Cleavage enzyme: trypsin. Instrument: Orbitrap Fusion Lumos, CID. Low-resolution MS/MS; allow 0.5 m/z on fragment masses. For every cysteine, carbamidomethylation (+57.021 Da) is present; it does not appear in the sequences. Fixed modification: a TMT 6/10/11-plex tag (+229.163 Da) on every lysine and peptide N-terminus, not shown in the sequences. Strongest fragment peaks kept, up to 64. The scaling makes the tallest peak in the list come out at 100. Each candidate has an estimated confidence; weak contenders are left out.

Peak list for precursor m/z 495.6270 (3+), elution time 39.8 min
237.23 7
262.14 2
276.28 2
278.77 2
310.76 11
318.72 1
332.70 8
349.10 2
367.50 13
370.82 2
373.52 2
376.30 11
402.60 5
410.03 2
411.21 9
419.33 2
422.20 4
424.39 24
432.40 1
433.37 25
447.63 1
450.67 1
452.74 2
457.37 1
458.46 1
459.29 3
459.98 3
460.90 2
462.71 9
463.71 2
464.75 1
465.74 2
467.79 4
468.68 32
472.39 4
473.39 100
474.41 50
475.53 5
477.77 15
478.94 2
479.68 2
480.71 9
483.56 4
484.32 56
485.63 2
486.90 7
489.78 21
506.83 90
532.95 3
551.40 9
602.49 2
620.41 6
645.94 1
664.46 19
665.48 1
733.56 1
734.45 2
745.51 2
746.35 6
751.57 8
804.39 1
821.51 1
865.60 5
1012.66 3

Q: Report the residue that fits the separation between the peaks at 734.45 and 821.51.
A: The gap equals 87.06 and corresponds to serine (S), which has a residue mass of 87.03.

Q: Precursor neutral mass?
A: Result 1483.859 Da; calc: (m/z − 1.00728) × 3.

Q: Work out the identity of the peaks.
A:
- 376.30: y1+ +K
- 473.39: y2+ +P
- 237.23: y2++
- 620.41: y3+ +M[Oxidation]
- 310.76: y3++
- 734.45: y4+ +N
- 821.51: y5+ +S
- 411.21: y5++
- 467.79: y6++ +L
- 551.40: b3+ +HIA
- 276.28: b3++
- 664.46: b4+ +L
- 332.70: b4++
- 751.57: b5+ +S
- 865.60: b6+ +N
- 433.37: b6++
- 1012.66: b7+ +M[Oxidation]
- 506.83: b7++
- 602.49: y3-H2O+
- 424.39: b6-H2O++
- 367.50: b5-H2O++ or y4++
- 489.78: prec-H2O+++
- 665.48: b4+ iso1

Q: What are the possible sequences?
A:
1. HIALSNM[Oxidation]PK | 99%